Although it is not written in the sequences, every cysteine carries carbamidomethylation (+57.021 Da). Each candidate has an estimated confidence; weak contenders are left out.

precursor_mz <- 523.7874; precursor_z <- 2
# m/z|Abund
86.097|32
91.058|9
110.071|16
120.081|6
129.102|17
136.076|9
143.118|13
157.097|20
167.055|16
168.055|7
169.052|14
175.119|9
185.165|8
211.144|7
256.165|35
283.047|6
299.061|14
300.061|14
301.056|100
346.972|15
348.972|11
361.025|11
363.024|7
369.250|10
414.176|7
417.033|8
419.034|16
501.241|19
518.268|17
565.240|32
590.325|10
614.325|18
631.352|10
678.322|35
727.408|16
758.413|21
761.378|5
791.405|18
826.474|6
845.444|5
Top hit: GVVLIGM(ox)GER
Confidence: 99%
Modified residues: oxidation on M7
Molecular formula: C44H79N13O14S
Error: +1.2 ppm
Intensity explained: 41%
Backbone bonds with an ion: 5 of 9
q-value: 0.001
From protein: Arginine deiminase (arcA, P13981)
Species: Pseudomonas aeruginosa
Neutral mass: 1045.560 Da
Residues the ladder does not order: G1-V2, G6-E9
Fragment annotation:
| m/z | ion |
|---|---|
| 175.119 | y1 |
| 565.240 | y5 |
| 678.322 | y6 |
| 791.405 | y7 |
| 157.097 | b2 |
| 256.165 | b3 |
| 369.250 | b4 |
| 501.241 | y5-CH4SO |
| 614.325 | y6-CH4SO |
| 727.408 | y7-CH4SO |
| 826.474 | y8-CH4SO |
| 129.102 | a2 |
| 86.097 | imm(L/I) |

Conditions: Organism(s): Pseudomonas aeruginosa BWHPSA046. For digestion, trypsin was used. MS used: Q Exactive Plus. The peak lists were processed by MaxQuant, which moves fragments of known charge to their 1+ m/z.